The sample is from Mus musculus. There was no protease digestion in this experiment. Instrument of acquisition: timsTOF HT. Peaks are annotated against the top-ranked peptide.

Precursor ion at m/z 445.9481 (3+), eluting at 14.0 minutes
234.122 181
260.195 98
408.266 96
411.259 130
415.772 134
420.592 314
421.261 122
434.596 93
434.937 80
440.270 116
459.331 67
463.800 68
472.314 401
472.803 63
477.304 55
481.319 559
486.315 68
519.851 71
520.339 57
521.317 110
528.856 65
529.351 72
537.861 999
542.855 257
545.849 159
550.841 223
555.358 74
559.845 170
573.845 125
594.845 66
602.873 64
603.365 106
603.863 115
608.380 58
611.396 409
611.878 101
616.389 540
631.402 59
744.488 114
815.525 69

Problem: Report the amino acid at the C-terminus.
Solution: Leucine or isoleucine [L/I].

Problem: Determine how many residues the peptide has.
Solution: 11 amino acid residues.

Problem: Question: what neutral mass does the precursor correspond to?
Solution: Take the m/z, subtract 1.00728, multiply what remains by 3, and you get 1334.822 Da.

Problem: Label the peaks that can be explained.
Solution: 537.86: y9++ | 481.32: y8++ | 611.40: y10++ | 234.12: a2 | 440.27: precursor-NH3+++ | 260.20: y2 | 529.35: y9-NH3++ | 459.33: y4 | 602.87: b10++ | 472.80: y8-NH3++

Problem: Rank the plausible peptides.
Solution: NFLFRKAKAKL (prob. 99%)

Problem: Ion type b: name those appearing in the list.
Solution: b10.

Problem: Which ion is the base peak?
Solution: The annotation at m/z 537.861 is y9++, which stands for the last 9 residues (LFRKAKAKL), charge 2+.

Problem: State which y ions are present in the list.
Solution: y2, y4, y8, y9 and y10.